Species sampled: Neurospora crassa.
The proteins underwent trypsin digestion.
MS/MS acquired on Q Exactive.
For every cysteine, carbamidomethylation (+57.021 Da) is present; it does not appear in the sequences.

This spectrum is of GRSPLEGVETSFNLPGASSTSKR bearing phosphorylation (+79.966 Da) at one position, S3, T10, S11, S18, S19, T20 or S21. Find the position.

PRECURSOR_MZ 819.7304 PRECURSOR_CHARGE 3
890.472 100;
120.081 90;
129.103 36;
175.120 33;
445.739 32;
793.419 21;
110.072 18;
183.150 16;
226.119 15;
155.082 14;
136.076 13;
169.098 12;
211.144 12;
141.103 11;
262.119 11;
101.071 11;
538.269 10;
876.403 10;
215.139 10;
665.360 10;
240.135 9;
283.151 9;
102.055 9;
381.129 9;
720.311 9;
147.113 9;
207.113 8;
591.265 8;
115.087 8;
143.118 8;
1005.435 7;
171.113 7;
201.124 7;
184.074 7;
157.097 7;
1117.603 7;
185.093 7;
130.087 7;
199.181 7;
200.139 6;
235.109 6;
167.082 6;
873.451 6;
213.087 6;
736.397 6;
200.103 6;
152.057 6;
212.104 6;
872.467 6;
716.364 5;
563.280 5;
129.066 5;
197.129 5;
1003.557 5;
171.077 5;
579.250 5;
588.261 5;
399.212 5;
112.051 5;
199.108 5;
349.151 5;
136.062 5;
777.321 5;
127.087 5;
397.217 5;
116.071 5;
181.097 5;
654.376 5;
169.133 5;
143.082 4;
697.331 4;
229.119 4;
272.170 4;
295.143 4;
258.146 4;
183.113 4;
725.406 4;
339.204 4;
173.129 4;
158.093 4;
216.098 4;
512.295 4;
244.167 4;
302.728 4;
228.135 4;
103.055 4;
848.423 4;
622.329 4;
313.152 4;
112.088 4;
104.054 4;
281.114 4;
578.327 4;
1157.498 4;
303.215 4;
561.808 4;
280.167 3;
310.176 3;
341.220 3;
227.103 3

Localization to S3 is in line with b3 at 381.129, b6 at 720.311 and b8 at 876.403; localization to T10 is not. Ion evidence (b3 at 381.129, b6 at 720.311 and b8 at 876.403) fits S3, not S11. For y9^2 at 445.739, y8 at 793.419 and y9 at 890.472, S3 gives a match and placement on S18 gives none. Modified at S3: GRS[Phospho]PLEGVETSFNLPGASSTSKR.

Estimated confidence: 99%
Peaks accounted for: y9 890.472, imm. F 120.081, int. GV-28 129.103, y1 175.120, y9^2 445.739, y8 793.419, int. PL-28 183.150, int. PGA 226.119, int. PG 155.082, int. PL 211.144, int. FN 262.119, int. GA-28 101.071, b8 876.403, y6 665.360, b3-98 283.151, imm. E 102.055, b3 381.129, b6 720.311, int. SF-28 207.113, b5 591.265, b9 1005.435, int. VE-28 201.124, int. GV 157.097, y11 1117.603, int. NL-28 200.139, int. SF 235.109, y9-17 873.451, y7 736.397, y9-18 872.467, int. GA 129.066, y10 1003.557, b11-18^2 588.261, int. SFN 349.151, int. PG-28 127.087, y8^2 397.217, int. VE 229.119, int. LPGA 339.204, y1-17 158.093, int. GAS 216.098, int. NL 228.135, b6-98 622.329, int. PGAS 313.152, imm. R-17 112.088, y5 578.327, y2 303.215